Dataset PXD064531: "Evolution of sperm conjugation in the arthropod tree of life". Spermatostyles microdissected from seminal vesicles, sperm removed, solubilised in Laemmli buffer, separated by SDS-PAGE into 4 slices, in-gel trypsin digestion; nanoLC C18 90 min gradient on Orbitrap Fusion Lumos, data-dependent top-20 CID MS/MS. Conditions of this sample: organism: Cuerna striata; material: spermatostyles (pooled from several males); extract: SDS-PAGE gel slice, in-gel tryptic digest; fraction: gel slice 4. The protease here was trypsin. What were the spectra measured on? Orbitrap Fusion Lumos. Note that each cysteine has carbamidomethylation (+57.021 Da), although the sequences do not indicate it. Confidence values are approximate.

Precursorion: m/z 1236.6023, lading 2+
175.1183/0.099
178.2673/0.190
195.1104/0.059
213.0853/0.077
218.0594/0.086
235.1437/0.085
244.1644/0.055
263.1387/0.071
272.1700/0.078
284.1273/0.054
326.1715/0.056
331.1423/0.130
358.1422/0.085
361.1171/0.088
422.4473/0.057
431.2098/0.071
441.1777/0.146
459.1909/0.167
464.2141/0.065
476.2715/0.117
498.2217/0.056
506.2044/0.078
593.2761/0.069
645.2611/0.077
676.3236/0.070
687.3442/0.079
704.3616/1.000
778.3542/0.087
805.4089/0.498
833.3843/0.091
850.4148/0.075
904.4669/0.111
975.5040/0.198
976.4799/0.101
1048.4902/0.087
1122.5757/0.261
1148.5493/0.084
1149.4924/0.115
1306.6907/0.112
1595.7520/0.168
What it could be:
#1 VYCGLGAGVCEAIFAVTPMETVK: secure
Modifications: only the fixed ones
Monoisotopic mass: 2471.1899 Da
Backbone bonds with an ion: 11 of 22
What each peak is: y4 = 476.27, y6 = 704.36, y7 = 805.41, y8 = 904.47, y9 = 975.50, y10 = 1122.58, y12 = 1306.69, y14 = 1595.75, b2 = 263.14, b5 = 593.28, b8 = 778.35, y6-17 = 687.34, a2 = 235.14, internal CG = 218.06, internal CGL = 331.14, internal PME = 358.14, internal CEA = 361.12, internal TPME = 459.19